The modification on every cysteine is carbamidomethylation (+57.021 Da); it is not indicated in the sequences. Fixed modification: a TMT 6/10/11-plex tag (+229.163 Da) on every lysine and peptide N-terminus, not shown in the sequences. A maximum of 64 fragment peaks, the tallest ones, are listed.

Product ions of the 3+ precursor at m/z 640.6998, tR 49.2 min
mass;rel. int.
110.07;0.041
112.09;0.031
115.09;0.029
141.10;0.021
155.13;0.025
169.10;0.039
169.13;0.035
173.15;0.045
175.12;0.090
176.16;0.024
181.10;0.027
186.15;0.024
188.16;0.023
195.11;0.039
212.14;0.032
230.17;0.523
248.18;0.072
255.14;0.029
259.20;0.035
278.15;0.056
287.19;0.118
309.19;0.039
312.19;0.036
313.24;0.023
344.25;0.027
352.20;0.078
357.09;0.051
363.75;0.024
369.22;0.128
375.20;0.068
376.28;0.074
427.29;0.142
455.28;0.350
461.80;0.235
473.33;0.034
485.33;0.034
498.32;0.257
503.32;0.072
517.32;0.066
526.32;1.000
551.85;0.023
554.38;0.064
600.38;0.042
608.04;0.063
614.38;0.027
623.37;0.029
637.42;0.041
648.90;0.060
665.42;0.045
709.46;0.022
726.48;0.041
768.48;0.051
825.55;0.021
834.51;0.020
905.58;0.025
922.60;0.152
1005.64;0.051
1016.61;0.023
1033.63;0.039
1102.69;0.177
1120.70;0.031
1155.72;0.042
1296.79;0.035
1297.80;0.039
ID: GPAAPPPT[Phospho]PVKPPR [firm]
Calculated monoisotopic mass: 1919.0800 Da
Mass error: -1.2 ppm
Intensity explained: 77%
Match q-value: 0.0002
From protein: Caveolae-associated protein 3 (CAVIN3, Q969G5)
Location: 198-211
Species: Homo sapiens
Precursor neutral mass: 1919.078 Da
Marked peaks: imm. R-17 112.09 | internal PA-28 141.10 | internal PA 169.10 | y1 175.12 | internal PP 195.11 | tag ion 230.17 | y2-17 255.14 | a1 259.20 | b1 287.19 | y3-17 352.20 | y4^2 363.75 | y3 369.22 | a3 427.29 | b3 455.28 | y6^2 461.80 | a4 498.32 | y7-98^2 503.32 | b4 526.32 | y8-98^2 551.85 | internal PVK 554.38 | y9-98^2 600.38 | parent-98^3 608.04 | b5 623.37 | y10-98^2 648.90 | y4-17 709.46 | y4 726.48 | y5 825.55 | y6-17 905.58 | y6 922.60 | y7-98 1005.64 | y8-98 1102.69 | y10-98 1296.79 | y10-98 iso1 1297.80

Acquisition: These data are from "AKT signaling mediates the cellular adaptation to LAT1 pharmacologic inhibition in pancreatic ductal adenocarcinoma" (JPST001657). The sample was sourced from Homo sapiens. Proteolytic enzyme: trypsin. The spectra were recorded on Q Exactive.